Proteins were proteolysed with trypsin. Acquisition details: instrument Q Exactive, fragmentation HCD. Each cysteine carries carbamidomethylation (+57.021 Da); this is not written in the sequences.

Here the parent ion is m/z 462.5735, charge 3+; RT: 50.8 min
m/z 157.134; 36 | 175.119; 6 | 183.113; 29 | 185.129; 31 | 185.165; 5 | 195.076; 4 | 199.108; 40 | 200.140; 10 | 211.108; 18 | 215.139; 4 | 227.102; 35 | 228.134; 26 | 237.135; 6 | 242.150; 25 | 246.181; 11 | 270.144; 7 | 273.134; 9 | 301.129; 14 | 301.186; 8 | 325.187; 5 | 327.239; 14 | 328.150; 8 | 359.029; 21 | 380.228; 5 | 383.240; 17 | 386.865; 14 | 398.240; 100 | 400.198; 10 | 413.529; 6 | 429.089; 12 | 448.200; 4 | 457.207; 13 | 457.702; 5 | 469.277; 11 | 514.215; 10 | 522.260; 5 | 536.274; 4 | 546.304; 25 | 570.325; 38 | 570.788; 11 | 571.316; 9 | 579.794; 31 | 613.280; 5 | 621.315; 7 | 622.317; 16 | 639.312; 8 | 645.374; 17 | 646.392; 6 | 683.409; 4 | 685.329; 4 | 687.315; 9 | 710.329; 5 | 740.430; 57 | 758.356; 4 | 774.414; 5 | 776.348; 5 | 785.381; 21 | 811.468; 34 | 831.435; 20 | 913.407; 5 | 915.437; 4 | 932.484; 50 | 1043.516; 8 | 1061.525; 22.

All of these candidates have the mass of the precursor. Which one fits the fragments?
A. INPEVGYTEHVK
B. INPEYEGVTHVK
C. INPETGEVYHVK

The answer is INPETGEVYHVK, option C. Ion types: b and y; matched: 7 for A, 7 for B and 11 for C.

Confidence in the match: 99%
Ion assignments: 246.18 -> y2, 383.24 -> y3, 546.30 -> y4, 645.37 -> y5, 774.41 -> y6, 831.44 -> y7, 932.48 -> y8, 1061.53 -> y9, 579.79 -> y10++, 386.87 -> y10+++, 228.13 -> b2, 325.19 -> b3, 1043.52 -> y9-H2O, 522.26 -> y9-H2O++, 570.79 -> y10-H2O++, 211.11 -> b2-NH3, 200.14 -> a2, 328.15 -> internal PET, 400.20 -> internal VYH, 514.22 -> internal PETGE, 613.28 -> internal PETGEV